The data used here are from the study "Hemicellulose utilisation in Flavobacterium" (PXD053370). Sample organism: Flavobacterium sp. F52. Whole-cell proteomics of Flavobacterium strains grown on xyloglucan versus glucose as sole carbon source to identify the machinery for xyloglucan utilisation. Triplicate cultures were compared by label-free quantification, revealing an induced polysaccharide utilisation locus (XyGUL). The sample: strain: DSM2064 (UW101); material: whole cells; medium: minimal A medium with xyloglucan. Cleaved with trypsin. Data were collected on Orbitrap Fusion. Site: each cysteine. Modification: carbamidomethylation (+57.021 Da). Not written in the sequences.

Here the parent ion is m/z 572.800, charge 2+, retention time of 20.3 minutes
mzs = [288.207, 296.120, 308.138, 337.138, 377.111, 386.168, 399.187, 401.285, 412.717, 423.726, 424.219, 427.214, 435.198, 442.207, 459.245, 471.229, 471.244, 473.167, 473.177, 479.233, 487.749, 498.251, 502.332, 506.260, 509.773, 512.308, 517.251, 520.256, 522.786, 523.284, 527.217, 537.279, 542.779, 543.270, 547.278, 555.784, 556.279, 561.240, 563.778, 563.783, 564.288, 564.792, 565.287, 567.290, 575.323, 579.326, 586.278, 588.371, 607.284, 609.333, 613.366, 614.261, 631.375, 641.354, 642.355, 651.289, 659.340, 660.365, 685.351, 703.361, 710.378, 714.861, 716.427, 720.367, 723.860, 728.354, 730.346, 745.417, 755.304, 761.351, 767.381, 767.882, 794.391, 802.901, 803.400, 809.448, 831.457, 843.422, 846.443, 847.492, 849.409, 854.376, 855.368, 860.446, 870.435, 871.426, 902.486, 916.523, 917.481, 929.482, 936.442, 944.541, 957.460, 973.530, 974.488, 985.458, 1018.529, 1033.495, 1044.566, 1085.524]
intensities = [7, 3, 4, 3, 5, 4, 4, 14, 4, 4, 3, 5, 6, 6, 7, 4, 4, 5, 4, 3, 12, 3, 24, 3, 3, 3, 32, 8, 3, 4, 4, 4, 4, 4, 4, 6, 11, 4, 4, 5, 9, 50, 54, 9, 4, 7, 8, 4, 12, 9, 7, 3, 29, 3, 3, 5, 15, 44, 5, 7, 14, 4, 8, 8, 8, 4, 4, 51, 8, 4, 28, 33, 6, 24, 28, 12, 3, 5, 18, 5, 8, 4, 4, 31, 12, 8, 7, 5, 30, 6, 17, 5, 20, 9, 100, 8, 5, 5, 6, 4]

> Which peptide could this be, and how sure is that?
AVNDNETLLR (near certain, 99%)

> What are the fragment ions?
{"974.488": "y8", "745.417": "y6", "860.446": "y7", "631.375": "y5", "502.332": "y4", "957.460": "y8-NH3", "401.285": "y3", "487.749": "y8(2+)", "564.288": "parent-NH3(2+)", "613.366": "y5-H2O", "843.422": "y7-NH3", "537.279": "y9(2+)", "479.233": "y8-NH3(2+)"}